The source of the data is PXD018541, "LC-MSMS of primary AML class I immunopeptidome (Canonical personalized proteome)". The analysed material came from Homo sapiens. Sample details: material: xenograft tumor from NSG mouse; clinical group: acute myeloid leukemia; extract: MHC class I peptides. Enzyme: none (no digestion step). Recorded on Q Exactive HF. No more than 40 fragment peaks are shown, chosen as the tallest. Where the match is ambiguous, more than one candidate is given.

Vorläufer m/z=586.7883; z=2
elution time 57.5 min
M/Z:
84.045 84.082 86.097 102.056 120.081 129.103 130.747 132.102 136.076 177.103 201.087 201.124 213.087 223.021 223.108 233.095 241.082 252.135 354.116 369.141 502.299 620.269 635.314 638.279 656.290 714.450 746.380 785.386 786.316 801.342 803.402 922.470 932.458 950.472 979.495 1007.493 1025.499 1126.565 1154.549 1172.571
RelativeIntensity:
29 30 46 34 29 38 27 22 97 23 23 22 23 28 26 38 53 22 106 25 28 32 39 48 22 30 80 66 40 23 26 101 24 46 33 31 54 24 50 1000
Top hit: RETGSSKGFGF (0.90)
Formula: C51H77N15O17 | Monoisotopic mass: 1171.5622 Da | Matched intensity: 61% | Bonds covered: 4 of 10 | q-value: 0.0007 | From protein: Nucleolin (NCL, P19338) | Residues: 604-614 | Taxon: Homo sapiens | Order not shown by the fragments: R1-K7
Peak identities: 84.05 (immonium E-H2O); 84.08 (immonium K-NH3); 102.06 (immonium E); 120.08 (immonium F); 223.11 (y2); 746.38 (b7); 785.39 (b8-H2O); 803.40 (b8); 922.47 (a9); 932.46 (b9-H2O); 950.47 (b9); 979.50 (a10); 1007.49 (b10); 1172.57 (precursor)